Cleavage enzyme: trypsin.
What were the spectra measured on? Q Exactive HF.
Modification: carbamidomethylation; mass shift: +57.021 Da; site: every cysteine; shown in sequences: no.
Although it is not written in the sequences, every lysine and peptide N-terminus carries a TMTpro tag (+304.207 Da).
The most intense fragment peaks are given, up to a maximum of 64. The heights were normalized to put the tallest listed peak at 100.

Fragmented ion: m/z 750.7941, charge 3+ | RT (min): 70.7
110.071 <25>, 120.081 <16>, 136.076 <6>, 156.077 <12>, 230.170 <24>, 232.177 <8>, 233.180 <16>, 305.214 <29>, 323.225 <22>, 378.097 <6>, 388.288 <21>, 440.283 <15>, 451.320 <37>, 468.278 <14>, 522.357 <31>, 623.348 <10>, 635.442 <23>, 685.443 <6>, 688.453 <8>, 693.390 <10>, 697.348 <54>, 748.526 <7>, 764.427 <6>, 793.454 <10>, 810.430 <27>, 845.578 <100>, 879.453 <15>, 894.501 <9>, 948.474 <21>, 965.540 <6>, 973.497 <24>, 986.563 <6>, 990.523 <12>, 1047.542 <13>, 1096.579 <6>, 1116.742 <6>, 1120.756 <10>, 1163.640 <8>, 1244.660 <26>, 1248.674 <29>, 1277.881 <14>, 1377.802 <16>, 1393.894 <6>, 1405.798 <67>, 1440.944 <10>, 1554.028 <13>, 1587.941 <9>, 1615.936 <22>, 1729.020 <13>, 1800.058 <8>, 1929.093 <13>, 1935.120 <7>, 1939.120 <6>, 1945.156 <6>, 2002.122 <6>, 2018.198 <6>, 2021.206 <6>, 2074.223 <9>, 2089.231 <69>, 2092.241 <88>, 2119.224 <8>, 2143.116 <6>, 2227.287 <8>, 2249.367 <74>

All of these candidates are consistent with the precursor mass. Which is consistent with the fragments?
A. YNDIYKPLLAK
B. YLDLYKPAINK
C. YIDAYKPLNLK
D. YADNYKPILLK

A
Matched b and y ions per candidate: 16 for A, 3 for B, 3 for C and 3 for D.

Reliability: high
Assignments:
y1	451.320
y2	522.357
y3	635.442
y4	748.526
y5	845.578
y6	1277.881
y7	1440.944
y8	1554.028
b1	468.278
b3	697.348
b4	810.430
b5	973.497
b6	1405.798
b8	1615.936
b9	1729.020
b10	1800.058
a1	440.283
a6	1377.802
a8	1587.941
imm(Y)	136.076
tag ion	305.214